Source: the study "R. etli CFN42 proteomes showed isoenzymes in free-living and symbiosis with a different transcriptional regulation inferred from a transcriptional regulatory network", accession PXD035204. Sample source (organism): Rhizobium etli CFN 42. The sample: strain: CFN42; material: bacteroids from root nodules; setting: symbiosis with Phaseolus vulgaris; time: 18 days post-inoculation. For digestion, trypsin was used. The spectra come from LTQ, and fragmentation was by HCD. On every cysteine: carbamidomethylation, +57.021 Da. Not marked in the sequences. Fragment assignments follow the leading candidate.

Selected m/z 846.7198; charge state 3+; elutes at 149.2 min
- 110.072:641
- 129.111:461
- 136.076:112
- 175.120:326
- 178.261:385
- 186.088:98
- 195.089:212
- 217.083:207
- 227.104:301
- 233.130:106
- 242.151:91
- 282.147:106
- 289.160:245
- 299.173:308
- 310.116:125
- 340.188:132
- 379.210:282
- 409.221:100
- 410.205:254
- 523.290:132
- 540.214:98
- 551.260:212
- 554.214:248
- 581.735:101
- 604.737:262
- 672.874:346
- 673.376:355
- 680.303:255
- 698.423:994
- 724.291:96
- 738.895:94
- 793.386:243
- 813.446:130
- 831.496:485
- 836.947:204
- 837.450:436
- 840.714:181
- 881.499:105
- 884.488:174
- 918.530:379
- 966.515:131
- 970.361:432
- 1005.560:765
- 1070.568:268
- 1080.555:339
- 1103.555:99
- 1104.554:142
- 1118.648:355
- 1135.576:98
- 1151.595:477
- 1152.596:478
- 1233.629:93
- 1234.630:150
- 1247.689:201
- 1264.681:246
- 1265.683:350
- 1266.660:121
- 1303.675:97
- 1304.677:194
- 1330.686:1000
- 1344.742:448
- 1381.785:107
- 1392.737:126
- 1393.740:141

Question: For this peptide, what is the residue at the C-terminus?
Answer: Arginine (R).

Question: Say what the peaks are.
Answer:
1330.686 y11
698.423 y6
110.072 imm. H
970.361 b9
175.120 y1
1070.568 y9
604.737 b11++
554.214 b10++
195.089 b2
840.714 prec-H2O+++
884.488 y8
340.188 int. PEL
813.446 y7
310.116 b3
136.076 imm. Y
724.291 b7
1233.629 y10

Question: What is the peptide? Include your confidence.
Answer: HGN(deam)GEDIMDHTPYWADPELALR
Conf.: 98%

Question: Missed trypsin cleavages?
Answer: No, none.

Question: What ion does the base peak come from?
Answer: m/z 1330.686 is labelled y11, which refers to the last 11 residues (PYWADPELALR), charge 1+.

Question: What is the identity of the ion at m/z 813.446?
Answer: At m/z 813.446: y7, corresponding to the last 7 residues (DPELALR), charge 1+.

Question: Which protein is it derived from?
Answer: Nodulation protein Z (RHE_PD00285, Q8KLG7), residues 183 to 204.